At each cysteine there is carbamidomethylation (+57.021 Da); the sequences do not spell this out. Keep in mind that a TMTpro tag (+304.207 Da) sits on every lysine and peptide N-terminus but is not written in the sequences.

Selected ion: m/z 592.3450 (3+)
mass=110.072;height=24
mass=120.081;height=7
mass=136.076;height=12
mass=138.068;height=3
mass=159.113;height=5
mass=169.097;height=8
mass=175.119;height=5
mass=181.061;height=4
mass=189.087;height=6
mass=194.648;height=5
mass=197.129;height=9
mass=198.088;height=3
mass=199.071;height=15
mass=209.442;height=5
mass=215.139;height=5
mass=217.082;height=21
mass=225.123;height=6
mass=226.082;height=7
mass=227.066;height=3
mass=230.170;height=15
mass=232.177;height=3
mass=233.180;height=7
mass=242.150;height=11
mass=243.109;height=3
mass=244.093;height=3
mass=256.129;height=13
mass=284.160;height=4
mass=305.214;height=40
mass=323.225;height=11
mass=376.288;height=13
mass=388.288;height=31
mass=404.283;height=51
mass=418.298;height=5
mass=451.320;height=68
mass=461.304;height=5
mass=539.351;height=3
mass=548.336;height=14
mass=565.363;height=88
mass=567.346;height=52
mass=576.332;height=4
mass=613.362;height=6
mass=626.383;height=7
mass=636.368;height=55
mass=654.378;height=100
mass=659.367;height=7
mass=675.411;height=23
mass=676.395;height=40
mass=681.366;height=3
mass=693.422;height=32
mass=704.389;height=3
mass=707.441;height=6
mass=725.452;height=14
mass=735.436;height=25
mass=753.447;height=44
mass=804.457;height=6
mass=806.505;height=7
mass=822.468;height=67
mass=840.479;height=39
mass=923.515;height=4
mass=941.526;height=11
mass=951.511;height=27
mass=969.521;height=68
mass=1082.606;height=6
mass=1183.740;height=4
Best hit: VYSVSELQNK
Confidence: 0.99
Chemical formula: C67[13C]14H133N15[15N]4O24
Theoretical neutral mass: 1774.0122 Da
Error: +0.5 ppm
Share of listed intensity explained: 80%
Cleavages seen: 9 of 9
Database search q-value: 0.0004
Species: Python bivittatus
Order taken from the database: none
Annotation: b3 at 654.378; y2 at 565.363; b6 at 969.521; y1 at 451.320; b5-H2O at 822.468; b3-H2O at 636.368; b2 at 567.346; b1 at 404.283; b4 at 753.447; y3-NH3 at 676.395; tag ion at 305.214; b5 at 840.479; y3 at 693.422; b6-H2O at 951.511; b4-H2O at 735.436; y3-H2O at 675.411; int(SE) at 217.082; int(SE-H2O) at 199.071; a4 at 725.452; y2-NH3 at 548.336; a1 at 376.288; immonium Y at 136.076; a6 at 941.526; int(LQ) at 242.150; y4 at 806.505; a3 at 626.383; b7 at 1082.606; int(SE-CO) at 189.087; int(QN) at 243.109; a2 at 539.351

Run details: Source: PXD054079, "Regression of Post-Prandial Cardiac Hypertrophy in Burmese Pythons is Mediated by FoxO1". Source organism: Python bivittatus. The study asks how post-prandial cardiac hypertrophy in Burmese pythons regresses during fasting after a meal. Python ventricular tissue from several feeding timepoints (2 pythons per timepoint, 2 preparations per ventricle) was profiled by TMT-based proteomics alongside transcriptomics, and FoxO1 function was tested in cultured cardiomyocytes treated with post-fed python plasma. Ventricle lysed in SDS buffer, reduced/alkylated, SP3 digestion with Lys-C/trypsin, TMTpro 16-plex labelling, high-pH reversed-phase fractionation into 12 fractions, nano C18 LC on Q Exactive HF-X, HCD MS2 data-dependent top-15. Experimental condition: material: heart ventricle tissue; mixed: pooled feeding timepoints (TMT multiplex). The protease used was trypsin. The peptides were measured on Q Exactive HF-X. Where isotope peaks gave a fragment's charge, it was converted to its singly charged m/z.